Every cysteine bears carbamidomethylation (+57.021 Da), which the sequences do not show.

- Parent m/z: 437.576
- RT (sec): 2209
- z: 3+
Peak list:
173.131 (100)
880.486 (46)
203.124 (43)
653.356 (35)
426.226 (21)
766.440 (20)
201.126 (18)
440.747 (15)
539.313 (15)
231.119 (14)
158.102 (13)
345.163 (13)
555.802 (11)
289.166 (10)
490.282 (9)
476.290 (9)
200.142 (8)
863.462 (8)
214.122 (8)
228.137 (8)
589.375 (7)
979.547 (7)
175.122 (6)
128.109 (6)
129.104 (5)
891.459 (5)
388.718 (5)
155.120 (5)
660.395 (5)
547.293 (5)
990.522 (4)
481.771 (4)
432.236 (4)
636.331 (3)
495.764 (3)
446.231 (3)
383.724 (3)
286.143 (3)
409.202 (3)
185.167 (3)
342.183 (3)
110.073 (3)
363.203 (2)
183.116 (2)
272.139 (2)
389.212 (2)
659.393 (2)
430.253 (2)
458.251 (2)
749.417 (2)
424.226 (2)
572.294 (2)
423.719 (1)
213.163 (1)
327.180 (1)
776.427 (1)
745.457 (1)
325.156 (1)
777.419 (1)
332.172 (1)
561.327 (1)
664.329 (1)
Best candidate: TVMVNLNIHNR
Assignment confidence: almost certain
Mods: none
Molecular formula: C55H95N19O16S
Backbone bonds with an ion: 9 of 10
Species: Homo sapiens
What each peak is: 110.073 immonium H; 173.131 a2; 175.122 y1; 183.116 b2-18; 200.142 int. NL-28; 201.126 b2; 203.124 int. VM-28; 214.122 int. VN; 228.137 int. NL; 231.119 int. VM; 272.139 y2-17; 289.166 y2; 327.180 y5^2; 332.172 b3; 342.183 int. NLN; 345.163 int. MVN; 383.724 y6^2; 409.202 y3-17; 426.226 y3; 432.236 y7-17^2; 440.747 y7^2; 458.251 int. MVNL; 481.771 y8-17^2; 490.282 y8^2; 539.313 y4; 547.293 y9-17^2; 555.802 y9^2; 636.331 y5-17; 653.356 y5; 749.417 y6-17; 766.440 y6; 863.462 y7-17; 880.486 y7

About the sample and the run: Source species: Homo sapiens. Proteins were cut into peptides with trypsin. Fragmentation mode: HCD.